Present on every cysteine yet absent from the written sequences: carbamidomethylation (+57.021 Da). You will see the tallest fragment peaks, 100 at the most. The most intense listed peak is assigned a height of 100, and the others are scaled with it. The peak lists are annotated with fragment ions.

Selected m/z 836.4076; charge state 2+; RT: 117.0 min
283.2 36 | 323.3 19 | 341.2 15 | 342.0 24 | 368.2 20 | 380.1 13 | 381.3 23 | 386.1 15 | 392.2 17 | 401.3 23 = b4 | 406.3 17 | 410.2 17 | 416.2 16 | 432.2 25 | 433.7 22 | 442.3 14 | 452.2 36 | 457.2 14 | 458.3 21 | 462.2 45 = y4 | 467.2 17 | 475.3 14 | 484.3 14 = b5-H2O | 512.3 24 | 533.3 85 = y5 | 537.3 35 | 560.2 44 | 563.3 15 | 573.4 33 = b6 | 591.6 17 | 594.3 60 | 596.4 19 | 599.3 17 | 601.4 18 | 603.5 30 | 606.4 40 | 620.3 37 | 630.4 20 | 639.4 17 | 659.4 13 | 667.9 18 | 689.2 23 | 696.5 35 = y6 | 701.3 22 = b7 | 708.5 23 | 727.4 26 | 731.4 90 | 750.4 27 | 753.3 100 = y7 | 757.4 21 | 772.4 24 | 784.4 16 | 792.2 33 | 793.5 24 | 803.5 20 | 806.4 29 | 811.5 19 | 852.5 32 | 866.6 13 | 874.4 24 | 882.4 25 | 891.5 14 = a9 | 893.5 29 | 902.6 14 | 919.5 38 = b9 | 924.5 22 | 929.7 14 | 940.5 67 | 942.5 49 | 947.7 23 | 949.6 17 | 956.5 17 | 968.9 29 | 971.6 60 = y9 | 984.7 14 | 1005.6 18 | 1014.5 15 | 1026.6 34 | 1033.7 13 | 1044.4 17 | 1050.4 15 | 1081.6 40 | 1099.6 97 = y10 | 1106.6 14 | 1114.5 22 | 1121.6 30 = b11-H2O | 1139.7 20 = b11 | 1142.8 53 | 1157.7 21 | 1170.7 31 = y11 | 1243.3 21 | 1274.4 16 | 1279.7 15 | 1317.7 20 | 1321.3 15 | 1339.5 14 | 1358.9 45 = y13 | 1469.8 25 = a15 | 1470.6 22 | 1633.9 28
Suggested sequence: ELASTAQFAGYAESAR
Match confidence: 0.99
Modified residues: none; Calculated monoisotopic mass: 1670.7900 Da; Precursor error: +6.4 ppm; Matched intensity: 27%; Backbone bonds with an ion: 9 of 15; Stretches of unproven order: E1-A3, F8-A9, E13-R16

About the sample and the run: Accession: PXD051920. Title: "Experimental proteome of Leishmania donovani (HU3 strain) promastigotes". The biological material was derived from Leishmania donovani. Experimental condition: strain: HU3; material: promastigote cells; time: mid-logarithmic growth phase; medium: RPMI with 10% fetal bovine serum and hemin. The proteins were cleaved with trypsin. The data come from LTQ Orbitrap Velos. Fragments were measured at unit resolution, so match them within 0.5 m/z.